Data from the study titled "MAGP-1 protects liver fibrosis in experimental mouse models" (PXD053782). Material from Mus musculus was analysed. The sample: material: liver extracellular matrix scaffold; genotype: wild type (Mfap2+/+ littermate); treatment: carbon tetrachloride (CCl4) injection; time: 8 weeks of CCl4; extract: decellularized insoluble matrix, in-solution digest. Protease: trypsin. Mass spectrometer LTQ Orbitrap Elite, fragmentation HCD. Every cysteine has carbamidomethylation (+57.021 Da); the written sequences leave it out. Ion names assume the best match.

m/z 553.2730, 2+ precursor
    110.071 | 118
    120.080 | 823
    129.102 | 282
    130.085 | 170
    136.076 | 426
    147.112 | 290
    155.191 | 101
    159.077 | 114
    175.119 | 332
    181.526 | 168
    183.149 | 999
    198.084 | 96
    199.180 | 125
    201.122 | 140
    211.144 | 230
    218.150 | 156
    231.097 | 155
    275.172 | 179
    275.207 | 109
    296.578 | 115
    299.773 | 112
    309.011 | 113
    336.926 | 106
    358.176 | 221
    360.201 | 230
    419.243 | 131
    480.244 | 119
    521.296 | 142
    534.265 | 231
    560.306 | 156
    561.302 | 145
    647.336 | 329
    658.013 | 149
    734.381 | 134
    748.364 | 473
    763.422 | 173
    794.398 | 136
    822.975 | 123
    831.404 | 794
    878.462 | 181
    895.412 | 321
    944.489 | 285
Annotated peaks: y1 175.119, y3 419.243, y4 534.265, y6 748.364, b2 211.144, b3 358.176, y7-CH4SO 831.404, y8-CH4SO 944.489, a2 183.149
First choice: PIM[+15.9949]VDDIMR
Conf.: very strong
Molecular formula: C46H80N12O15S2
Calculated monoisotopic mass: 1104.5308 Da
Precursor error: +0.6 ppm
Bonds covered: 5 of 8
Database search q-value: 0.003
Order taken from the database: P1-I2, V4-D5, I7-M8